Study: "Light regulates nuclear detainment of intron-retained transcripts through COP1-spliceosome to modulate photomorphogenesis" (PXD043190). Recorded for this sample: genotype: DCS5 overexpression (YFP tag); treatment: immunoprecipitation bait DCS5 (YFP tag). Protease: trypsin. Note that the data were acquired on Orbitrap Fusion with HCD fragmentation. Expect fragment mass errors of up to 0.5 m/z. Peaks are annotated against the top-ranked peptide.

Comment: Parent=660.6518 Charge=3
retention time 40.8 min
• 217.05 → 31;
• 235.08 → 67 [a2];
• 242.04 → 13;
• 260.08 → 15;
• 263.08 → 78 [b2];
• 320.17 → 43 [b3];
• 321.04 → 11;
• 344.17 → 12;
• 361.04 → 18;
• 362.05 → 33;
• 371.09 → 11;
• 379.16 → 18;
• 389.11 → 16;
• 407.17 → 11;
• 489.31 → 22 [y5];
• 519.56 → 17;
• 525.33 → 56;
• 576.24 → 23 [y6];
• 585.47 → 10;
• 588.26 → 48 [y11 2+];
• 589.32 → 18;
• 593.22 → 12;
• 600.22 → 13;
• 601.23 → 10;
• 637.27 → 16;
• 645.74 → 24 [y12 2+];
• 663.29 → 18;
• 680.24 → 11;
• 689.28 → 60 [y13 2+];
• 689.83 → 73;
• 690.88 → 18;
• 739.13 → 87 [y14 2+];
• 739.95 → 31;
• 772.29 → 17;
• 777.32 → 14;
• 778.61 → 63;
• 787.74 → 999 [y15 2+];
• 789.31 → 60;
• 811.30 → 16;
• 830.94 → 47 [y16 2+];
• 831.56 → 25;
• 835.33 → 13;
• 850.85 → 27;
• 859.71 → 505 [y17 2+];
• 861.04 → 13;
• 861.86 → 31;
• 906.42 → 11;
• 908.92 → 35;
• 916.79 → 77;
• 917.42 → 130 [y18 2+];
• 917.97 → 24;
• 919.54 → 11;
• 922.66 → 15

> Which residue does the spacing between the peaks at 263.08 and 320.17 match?
Observed 57.09, residue mass 57.02, matched to glycine (G).

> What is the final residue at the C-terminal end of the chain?
R, that is, arginine.

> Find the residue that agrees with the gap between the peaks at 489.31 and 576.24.
Gap 86.93: serine (S), residue mass 87.03.

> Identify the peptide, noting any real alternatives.
FDGSPVSDRLENSSGASVR - firm

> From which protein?
Myosin-1 (VIII-1, Q9LHE9), residues 21 to 39; number of other genes with the same peptide: 4.

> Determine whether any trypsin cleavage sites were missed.
No cut occurred after R9, so the count is 1.

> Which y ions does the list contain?
y5, y6, y11, y12, y13, y14, y15, y16, y17 and y18.